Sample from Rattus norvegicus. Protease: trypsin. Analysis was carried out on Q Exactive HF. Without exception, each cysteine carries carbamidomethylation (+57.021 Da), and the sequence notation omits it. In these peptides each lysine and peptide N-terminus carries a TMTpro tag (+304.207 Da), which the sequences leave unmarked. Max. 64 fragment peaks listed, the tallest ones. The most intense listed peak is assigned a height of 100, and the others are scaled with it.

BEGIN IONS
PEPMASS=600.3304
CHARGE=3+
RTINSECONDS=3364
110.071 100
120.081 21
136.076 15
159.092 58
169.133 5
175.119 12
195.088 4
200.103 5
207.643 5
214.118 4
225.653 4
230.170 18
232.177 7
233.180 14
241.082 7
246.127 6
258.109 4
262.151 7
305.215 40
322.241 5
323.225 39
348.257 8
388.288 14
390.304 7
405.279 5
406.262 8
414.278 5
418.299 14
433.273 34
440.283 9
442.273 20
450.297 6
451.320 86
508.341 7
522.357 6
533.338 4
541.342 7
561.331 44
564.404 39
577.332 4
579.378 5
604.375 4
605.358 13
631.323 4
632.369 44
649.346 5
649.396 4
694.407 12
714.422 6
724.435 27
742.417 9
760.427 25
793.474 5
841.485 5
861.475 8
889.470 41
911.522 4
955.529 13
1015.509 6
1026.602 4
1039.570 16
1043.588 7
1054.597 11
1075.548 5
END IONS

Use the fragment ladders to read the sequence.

A precursor at m/z 600.3304 with charge 3+ means a neutral mass of 1797.969 Da.

Beginning at water plus a proton (19.018), read the y ions from the C-terminus:
y1 451.320: +432.302 = K(+304.21)
y2 564.404: +113.084 = L/I
y3 724.435: +160.031 = C(+57.02)
From: last y ion; to: whole peptide (MH+); difference: 1074.54 = a gap, not read here

Here is the b series, read from the N-terminus and starting from a proton (1.007):
b1 433.273: +432.266 = Q with the terminal +304.21
b2 561.331: +128.058 = Q
b3 632.369: +71.038 = A
b4 760.427: +128.058 = Q
b5 889.470: +129.043 = E
b6 1075.548: +186.078 = W
From the last b ion up to MH+ less water: 705.42 = a gap, not read here

The matched sequence, QQAQEWCIK, has a theoretical mass of 1797.969 Da. The mass differences alone cannot distinguish L from I.

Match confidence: 99%
Fragment annotation:
451.320 → y1
564.404 → y2
724.435 → y3
433.273 → b1
561.331 → b2
632.369 → b3
760.427 → b4
889.470 → b5
1075.548 → b6
742.417 → b4-H2O
405.279 → a1
533.338 → a2
604.375 → a3
861.475 → a5
200.103 → int QA
258.109 → int QE
159.092 → immonium W
305.215 → cleaved tag